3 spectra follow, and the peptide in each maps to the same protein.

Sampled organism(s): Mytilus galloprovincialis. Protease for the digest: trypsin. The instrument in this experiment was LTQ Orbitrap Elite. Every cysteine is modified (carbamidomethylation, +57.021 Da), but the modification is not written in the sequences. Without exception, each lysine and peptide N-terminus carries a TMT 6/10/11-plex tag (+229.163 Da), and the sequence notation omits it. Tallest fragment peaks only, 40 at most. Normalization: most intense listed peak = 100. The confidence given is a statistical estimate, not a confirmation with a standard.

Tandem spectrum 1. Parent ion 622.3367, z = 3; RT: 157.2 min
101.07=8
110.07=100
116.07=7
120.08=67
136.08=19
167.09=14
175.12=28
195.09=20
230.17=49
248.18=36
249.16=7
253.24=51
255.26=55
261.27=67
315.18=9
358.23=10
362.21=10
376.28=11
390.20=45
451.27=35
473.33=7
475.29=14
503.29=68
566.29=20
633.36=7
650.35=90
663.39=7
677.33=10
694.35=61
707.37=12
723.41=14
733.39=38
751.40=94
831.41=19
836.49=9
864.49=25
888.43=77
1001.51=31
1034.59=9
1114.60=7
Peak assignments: 175.12 is y1 +R, 451.27 is y3 +YI, 566.29 is y4 +D, 694.35 is y5 +Q, 831.41 is y6 +H, 888.43 is y7 +G, 1001.51 is y8 +L, 1114.60 is y9 +L, 390.20 is b1 +C, 503.29 is b2 +L, 650.35 is b3 +F, 751.40 is b4 +T, 864.49 is b5 +L, 1034.59 is b7 +LG, 677.33 is y5-NH3, 733.39 is b4-H2O, 362.21 is a1, 475.29 is a2, 723.41 is a4, 836.49 is a5, 167.09 is internal GH-CO, 195.09 is internal GH, 101.07 is imm(Q), 110.07 is imm(H), 120.08 is imm(F), 136.08 is imm(Y), 230.17 is tag ion
Matches:
#1 CLFTLLGHQDYIR, 0.99

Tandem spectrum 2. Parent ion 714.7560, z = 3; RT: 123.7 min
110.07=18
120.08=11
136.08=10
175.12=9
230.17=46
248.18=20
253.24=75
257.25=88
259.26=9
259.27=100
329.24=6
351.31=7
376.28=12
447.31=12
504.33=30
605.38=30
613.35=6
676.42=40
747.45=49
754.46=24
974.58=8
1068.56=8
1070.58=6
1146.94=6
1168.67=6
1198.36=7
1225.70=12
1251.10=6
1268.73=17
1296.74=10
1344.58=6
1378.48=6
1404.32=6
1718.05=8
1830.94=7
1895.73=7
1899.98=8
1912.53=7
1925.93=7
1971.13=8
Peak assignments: 376.28 is y1 +K, 447.31 is y2 +A, 504.33 is y3 +G, 605.38 is y4 +T, 676.42 is y5 +A, 747.45 is y6 +A, 974.58 is y9 +GAV, 1168.67 is b6, 1225.70 is b7 +G, 613.35 is b7^2, 1296.74 is b8 +A, 1268.73 is a8, 120.08 is imm(F), 230.17 is tag ion
Matches:
#1 TKGFFEGAVAATGAK, 0.99

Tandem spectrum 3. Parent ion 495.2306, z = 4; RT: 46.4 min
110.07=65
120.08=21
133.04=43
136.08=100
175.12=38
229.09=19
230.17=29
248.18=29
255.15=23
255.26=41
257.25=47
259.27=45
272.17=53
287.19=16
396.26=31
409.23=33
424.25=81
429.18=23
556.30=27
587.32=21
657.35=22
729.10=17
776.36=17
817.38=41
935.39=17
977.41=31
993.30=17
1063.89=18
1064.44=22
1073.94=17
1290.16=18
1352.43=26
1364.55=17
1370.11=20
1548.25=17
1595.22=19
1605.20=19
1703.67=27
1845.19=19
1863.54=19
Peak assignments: 175.12 is y1 +R, 272.17 is y2 +P, 409.23 is y3 +H, 556.30 is y4 +F, 657.35 is y5 +T, 817.38 is y6 +C, 977.41 is y7 +C, 1064.44 is y8 +S, 287.19 is b1 +G, 424.25 is b2 +H, 587.32 is b3 +Y, 255.15 is y2-NH3, 396.26 is a2, 229.09 is internal NN, 110.07 is imm(H), 120.08 is imm(F), 133.04 is imm(C(cam)), 136.08 is imm(Y), 230.17 is tag ion
Matches:
#1 GHYNNVSCCTFHPR, 0.99

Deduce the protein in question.
Coatomer subunit alpha (MGAL_10B085042, A0A8B6EAM9).

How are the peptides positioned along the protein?
CLFTLLGHQDYIR (85-97), GHYNNVSCCTFHPR (249-262), TKGFFEGAVAATGAK (815-829).

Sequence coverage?
42 of 1225 residues covered (3%).